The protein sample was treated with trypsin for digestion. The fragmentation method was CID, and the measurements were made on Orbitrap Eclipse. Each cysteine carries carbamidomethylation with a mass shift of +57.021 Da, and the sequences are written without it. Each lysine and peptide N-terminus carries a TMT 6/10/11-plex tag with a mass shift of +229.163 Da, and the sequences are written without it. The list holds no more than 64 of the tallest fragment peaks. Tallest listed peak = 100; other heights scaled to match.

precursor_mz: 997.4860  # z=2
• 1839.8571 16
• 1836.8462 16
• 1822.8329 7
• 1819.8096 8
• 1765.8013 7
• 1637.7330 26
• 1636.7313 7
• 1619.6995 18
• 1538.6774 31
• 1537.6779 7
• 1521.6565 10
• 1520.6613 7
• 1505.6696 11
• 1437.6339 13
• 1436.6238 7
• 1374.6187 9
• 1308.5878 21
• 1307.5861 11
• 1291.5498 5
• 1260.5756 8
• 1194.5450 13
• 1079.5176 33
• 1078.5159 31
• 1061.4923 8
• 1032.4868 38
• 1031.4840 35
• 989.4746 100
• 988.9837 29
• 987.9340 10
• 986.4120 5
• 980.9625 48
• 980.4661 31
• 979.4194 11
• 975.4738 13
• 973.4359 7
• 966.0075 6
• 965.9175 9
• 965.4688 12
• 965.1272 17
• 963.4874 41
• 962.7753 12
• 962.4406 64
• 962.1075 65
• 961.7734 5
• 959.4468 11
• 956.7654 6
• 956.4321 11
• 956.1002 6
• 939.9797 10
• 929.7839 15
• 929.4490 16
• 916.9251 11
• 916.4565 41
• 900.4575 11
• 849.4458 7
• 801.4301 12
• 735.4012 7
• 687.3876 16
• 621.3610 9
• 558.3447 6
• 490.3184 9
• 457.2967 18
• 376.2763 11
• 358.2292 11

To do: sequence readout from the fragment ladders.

The precursor's neutral mass is 1992.957 Da, given m/z 997.4860 and charge 2+.

The y series goes from the C-terminus, and its starting value is water plus a proton (19.018):
y1 376.2763: +357.2585 = K(+229.16)
y2 490.3184: +114.0421 = N
y3 621.3610: +131.0426 = M
y4 735.4012: +114.0402 = N
y5 849.4458: +114.0446 = N
y6 963.4874: +114.0416 = N
y7 1078.5159: +115.0285 = D
y9 1307.5861: +229.0702 = a gap, perhaps D + N
y10 1436.6238: +129.0377 = E
y11 1537.6779: +101.0541 = T
y12 1636.7313: +99.0534 = V
How far from the last y ion to MH+? 357.23 = Q with the terminal +229.16

b ladder from the N-terminus, baseline proton = 1.007:
b1 358.2292: +357.2219 = Q with the terminal +229.16
b2 457.2967: +99.0675 = V
b3 558.3447: +101.0480 = T
b4 687.3876: +129.0429 = E
b5 801.4301: +114.0425 = N
b6 916.4565: +115.0264 = D
b7 1031.4840: +115.0275 = D

Match = QVTENDDNNNMNK, mass (calc.) = 1992.958 Da.

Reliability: confident
Explained peaks:
358.2292 b1
376.2763 y1
457.2967 b2
490.3184 y2
558.3447 b3
621.3610 y3
687.3876 b4
735.4012 y4
801.4301 b5
849.4458 y5
916.4565 b6
963.4874 y6
1031.4840 b7
1032.4868 b7+i
1061.4923 y7-NH3
1078.5159 y7
1079.5176 y7+i
1307.5861 y9
1436.6238 y10
1520.6613 y11-NH3
1521.6565 y11-NH3+i
1537.6779 y11
1636.7313 y12